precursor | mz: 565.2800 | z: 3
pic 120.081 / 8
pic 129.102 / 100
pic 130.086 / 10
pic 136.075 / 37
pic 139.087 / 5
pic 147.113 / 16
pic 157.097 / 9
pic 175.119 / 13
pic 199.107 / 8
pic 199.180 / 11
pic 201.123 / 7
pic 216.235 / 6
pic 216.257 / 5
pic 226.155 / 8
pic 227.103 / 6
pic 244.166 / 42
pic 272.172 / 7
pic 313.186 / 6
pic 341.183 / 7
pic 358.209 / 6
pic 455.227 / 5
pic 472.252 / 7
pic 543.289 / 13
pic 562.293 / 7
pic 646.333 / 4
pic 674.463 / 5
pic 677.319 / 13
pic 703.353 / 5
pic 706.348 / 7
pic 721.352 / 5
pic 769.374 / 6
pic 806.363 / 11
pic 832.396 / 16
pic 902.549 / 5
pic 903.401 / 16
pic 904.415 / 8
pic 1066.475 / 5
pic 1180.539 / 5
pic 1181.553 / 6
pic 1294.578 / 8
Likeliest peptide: GVPTRYQGEYANNPK
Estimated confidence: high
Chemical formula: C74H112N22O24 | Backbone bonds with an ion: 7 of 14 | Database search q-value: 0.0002 | Observed mass: 1692.818 Da | Residues the ladder does not order: G1-V2, P3-E9
Peak labels: 147.113 is y1, 244.166 is y2, 358.209 is y3, 472.252 is y4, 543.289 is y5, 706.348 is y6, 769.374 is y13++, 157.097 is b2, 130.086 is y1-NH3, 341.183 is y3-NH3, 455.227 is y4-NH3, 139.087 is b2-H2O, 129.102 is a2, 226.155 is a3, 199.107 is PT internal, 646.333 is PTRYQ internal, 703.353 is PTRYQG internal, 136.075 is immonium Y

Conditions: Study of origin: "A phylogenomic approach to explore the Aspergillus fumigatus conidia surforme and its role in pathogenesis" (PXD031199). Trypsin shaving of 1e9 conidia for 5 min at 37 C, filtered, acidified, dried; nanoLC (C18, 90 min gradient) on Q Exactive HF, Top15 DDA, positive mode. Sample details: material: conidial surface peptides (trypsin shaving); medium: potato dextrose agar. The protease used was trypsin. MS instrument: Q Exactive HF.